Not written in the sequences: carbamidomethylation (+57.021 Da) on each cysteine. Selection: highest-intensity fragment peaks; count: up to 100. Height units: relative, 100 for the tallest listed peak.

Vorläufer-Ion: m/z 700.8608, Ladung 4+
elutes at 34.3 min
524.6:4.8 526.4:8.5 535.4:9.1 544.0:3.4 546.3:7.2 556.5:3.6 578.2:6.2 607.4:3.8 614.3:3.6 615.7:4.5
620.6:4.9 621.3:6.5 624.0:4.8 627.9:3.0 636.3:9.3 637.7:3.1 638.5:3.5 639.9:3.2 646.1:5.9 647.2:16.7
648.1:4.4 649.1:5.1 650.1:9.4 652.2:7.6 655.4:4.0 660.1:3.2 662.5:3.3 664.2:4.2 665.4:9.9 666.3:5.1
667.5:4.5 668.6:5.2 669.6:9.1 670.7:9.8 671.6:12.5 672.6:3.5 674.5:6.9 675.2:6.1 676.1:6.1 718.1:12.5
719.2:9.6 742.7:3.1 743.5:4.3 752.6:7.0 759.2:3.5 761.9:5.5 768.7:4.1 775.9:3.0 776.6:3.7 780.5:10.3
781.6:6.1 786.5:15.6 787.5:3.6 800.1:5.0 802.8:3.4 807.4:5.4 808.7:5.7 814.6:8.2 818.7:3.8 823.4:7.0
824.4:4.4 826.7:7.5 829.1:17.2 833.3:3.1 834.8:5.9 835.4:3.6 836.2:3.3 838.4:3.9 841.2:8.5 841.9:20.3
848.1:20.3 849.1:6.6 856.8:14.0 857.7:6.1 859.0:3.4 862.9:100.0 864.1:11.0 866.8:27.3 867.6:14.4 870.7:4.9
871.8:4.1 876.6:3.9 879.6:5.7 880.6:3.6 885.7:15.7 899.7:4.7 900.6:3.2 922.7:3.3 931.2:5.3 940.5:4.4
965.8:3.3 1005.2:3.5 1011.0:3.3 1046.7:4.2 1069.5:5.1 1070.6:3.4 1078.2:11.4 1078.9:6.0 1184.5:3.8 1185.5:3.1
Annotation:
y_5+: 546.3
y_7+ +PH: 780.5
y_8+ +C: 940.5
y_9++ +E: 535.4
y_10+ +D: 1184.5
y_12++ +HL: 718.1
y_13++ +H: 786.5
y_18++: 1078.2
y_21+++ +SNK: 829.1
y_22+++ +T: 862.9
b_15++: 866.8
b_22+++: 848.1
b_23+++ +L: 885.7
y_6-H2O+: 665.4
y_7+ M+1: 781.6
y_10+ M+1: 1185.5
Best candidate: SKTSNKPLM(ox)IIHHLDECPHSQALK (confidence 99%)
PTMs: oxidation on M9
Monoisotopic mass: 2799.4160 Da
Intensity explained: 36%
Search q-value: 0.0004
Protein's organism: Homo sapiens
Observed mass: 2799.414 Da
Order taken from the database: S1-K2, S4-K6, P7-I11, H13-L14, P18-H19, S20-A22

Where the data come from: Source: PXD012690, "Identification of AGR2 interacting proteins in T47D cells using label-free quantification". Sampled organism(s): Homo sapiens. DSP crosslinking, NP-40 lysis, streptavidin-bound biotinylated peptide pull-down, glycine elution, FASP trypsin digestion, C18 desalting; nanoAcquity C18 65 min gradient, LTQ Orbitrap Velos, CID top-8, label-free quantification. Sample conditions: strain: T47D; material: cell lysate pull-down eluate; medium: DMEM high glucose with 10% fetal bovine serum. Proteins were proteolysed with trypsin. Instrument: LTQ Orbitrap Velos (fragmentation by CID). Fragment tolerance: 0.5 m/z.